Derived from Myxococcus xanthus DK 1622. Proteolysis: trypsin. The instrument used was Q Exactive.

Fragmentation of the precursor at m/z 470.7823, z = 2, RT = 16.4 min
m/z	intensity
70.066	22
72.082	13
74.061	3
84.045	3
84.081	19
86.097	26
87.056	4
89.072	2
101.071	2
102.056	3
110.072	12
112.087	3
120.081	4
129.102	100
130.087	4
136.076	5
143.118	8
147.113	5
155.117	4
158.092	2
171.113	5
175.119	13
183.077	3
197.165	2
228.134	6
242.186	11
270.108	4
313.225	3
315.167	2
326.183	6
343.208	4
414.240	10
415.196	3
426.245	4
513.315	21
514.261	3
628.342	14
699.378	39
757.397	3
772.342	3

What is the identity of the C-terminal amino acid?
The residue is arginine (R).

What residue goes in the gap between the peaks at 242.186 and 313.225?
With a residue mass of 71.037, alanine (A) matches the gap of 71.039.

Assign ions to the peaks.
- y7, 699.378
- imm(L/I), 86.097
- imm(P), 70.066
- y5, 513.315
- imm(K-NH3), 84.081
- y6, 628.342
- y1, 175.119
- b2, 242.186
- y8++, 414.240
- internal-GI-CO, 143.118
- y3-NH3, 326.183
- internal-GI, 171.113
- y3, 343.208
- imm(R-NH3), 112.087
- b3, 313.225
- y1-NH3, 158.092
- internal-KAD, 315.167

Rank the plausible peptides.
LKADGIPAR
Assignment confidence: 99%

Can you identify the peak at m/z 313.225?
Peak m/z 313.225 -> b3: the first 3 residues (LKA), charge 1+.

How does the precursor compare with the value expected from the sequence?
Against the calculated m/z of 470.7824, the error is -0.1 ppm.

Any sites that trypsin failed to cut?
Missed cleavages: 1; C-terminal to K2.

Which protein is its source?
Transketolase (tkt, Q1CVV7), residues 588 to 596.